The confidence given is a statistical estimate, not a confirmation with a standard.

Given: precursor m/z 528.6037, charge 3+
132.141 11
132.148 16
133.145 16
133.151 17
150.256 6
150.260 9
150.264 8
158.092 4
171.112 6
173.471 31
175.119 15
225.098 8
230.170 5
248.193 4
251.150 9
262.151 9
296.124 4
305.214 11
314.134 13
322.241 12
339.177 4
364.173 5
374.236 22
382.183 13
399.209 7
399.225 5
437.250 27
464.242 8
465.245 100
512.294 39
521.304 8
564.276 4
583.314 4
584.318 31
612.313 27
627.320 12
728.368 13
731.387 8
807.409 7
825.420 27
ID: [iTRAQ8plex]-C[Carbamidomethyl]FFPTDIHSR
Match confidence: firm
Modifications: an iTRAQ 8-plex tag on the N-terminus and carbamidomethylation on C1 | Monoisotopic mass: 1582.7869 Da | Share of listed intensity explained: 66% | Bonds covered: 9 of 9 | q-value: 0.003 | From protein: Putative carboxymethylenebutenolidase (YDL086W, Q07505) | Measured neutral mass: 1582.789 Da | Specificity: one end was not made by the enzyme | Order taken from the database: none
Peak labels: b1 at 465.245; y4 at 512.294; a2 at 584.318; b2 at 612.313; y7 at 825.420; a1 at 437.250; y1 at 175.119; y6 at 728.368; y3-NH3 at 382.183; int. PTD at 314.134; y5 at 627.320; whole tag at 305.214; y2 at 262.151; int. IH at 251.150; a3 at 731.387; int. HS at 225.098; y3 at 399.209; y7-H2O at 807.409; int. PTD-H2O at 296.124; y1-NH3 at 158.092; int. PTDIH at 564.276

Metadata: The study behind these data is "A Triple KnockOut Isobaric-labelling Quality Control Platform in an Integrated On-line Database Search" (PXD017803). Taxonomy: Saccharomyces cerevisiae. Yeast digests labelled with TMTpro following the SL-TMT protocol; analysed on Orbitrap Fusion/Fusion Lumos by real-time search SPS-MS3 or high-resolution MS2. Peptides were generated by digestion with trypsin. Fragmentation was done with HCD.